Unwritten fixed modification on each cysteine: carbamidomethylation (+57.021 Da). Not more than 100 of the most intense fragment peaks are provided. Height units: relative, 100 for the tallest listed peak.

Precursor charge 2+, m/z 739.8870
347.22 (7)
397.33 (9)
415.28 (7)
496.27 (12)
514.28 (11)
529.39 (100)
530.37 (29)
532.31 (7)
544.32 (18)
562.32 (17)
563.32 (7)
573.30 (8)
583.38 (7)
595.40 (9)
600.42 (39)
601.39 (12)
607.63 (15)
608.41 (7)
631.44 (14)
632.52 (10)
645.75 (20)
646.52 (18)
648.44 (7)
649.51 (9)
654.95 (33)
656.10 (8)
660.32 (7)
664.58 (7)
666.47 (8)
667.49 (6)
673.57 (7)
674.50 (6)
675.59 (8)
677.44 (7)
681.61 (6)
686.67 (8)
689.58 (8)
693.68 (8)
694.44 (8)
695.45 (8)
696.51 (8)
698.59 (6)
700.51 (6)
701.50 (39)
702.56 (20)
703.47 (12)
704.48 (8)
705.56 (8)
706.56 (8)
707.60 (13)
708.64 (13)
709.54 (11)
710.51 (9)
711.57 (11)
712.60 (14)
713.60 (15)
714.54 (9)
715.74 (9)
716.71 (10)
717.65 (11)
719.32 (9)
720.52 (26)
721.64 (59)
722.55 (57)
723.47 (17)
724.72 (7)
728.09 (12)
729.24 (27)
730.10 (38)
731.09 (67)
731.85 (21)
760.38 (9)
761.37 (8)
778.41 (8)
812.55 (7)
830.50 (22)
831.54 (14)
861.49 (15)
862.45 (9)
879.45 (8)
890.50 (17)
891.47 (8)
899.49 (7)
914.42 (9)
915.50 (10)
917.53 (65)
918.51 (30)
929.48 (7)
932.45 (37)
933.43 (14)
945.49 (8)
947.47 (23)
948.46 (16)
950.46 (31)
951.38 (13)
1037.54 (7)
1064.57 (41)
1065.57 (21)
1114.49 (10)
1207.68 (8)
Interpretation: VATE[Methyl]FSETAPATLK (fairly high, 90%)
Elemental formula: C66H107N15O23; Error: -4.7 ppm; Share of listed intensity explained: 48%; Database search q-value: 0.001; Neutral mass: 1477.759 Da; Order not fixed by the main ion series: V1-A2, P10-K14
Ions assigned:
* 397.33 = b_4-H2O
* 529.39 = y_5
* 530.37 = y_5 iso1
* 544.32 = b_5-H2O
* 562.32 = b_5
* 563.32 = b_5 iso1
* 583.38 = y_6-NH3
* 600.42 = y_6
* 601.39 = y_6 iso1
* 631.44 = b_6-H2O
* 654.95 = y_12++
* 701.50 = y_7
* 702.56 = y_7 iso1
* 731.09 = precursor-H2O++
* 760.38 = b_7-H2O
* 778.41 = b_7
* 812.55 = y_8-H2O
* 830.50 = y_8
* 831.54 = y_8 iso1
* 861.49 = b_8-H2O
* 862.45 = b_8-H2O iso1
* 879.45 = b_8
* 899.49 = y_9-H2O
* 917.53 = y_9
* 918.51 = y_9 iso1
* 932.45 = b_9-H2O
* 933.43 = b_9-H2O iso1
* 950.46 = b_9
* 951.38 = b_9 iso1
* 1064.57 = y_10
* 1065.57 = y_10 iso1
* 1207.68 = y_11

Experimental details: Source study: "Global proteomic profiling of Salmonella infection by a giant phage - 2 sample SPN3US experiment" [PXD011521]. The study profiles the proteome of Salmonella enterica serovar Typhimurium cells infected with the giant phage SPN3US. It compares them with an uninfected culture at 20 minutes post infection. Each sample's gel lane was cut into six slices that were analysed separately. Proteolytic enzyme: trypsin. What were the spectra measured on? LTQ Orbitrap Velos. Fragment tolerance: 0.5 m/z.